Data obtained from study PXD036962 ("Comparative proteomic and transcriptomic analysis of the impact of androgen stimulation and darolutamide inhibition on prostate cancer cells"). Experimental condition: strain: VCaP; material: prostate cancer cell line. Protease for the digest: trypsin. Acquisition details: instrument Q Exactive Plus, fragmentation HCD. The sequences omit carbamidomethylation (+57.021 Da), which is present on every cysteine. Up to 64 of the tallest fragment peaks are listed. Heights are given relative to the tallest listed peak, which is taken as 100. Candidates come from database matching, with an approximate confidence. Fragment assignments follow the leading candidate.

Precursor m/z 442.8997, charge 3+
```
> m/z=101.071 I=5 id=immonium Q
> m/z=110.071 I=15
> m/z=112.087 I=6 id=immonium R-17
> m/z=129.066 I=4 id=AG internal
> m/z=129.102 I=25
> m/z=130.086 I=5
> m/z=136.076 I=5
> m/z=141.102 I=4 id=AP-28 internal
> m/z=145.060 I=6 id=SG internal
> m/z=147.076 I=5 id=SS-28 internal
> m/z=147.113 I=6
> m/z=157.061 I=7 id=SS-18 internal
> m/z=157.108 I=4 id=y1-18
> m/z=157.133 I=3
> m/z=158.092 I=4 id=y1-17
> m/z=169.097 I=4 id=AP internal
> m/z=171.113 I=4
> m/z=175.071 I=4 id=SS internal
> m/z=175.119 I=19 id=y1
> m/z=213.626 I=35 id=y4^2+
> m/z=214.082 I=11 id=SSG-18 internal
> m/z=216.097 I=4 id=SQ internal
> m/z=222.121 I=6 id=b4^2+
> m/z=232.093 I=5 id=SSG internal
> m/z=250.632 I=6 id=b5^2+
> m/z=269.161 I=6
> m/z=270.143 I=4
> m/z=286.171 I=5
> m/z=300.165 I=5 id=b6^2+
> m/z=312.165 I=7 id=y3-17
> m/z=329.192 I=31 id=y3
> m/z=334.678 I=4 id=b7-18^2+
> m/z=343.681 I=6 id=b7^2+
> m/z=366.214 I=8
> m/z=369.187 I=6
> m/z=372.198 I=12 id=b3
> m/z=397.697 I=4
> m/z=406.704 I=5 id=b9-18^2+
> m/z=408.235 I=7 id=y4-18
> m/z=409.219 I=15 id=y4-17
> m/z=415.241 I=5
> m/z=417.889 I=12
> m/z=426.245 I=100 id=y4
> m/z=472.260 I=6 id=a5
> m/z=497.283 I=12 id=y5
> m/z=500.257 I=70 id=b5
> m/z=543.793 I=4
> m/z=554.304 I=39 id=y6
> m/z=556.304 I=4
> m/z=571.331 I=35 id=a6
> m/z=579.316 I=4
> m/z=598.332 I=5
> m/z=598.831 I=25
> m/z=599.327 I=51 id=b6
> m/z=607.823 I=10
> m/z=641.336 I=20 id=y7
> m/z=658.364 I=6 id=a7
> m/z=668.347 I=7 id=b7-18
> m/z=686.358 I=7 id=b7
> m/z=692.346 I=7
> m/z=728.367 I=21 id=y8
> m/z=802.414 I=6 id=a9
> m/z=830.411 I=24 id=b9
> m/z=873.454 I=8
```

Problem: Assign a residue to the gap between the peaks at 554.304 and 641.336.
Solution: The gap amounts to 87.032; the matching residue is serine (S) at residue mass 87.032.

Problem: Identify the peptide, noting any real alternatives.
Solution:
  RSQAGVSSGAPPGR (confidence 0.99)

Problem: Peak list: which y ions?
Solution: y1, y3, y4, y5, y6, y7 and y8.

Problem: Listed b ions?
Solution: b3, b4, b5, b6, b7 and b9.

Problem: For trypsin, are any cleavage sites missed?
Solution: The peptide has 1, after R1.

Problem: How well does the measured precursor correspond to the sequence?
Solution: From the calculated m/z, 442.9006, an error of -2.1 ppm follows.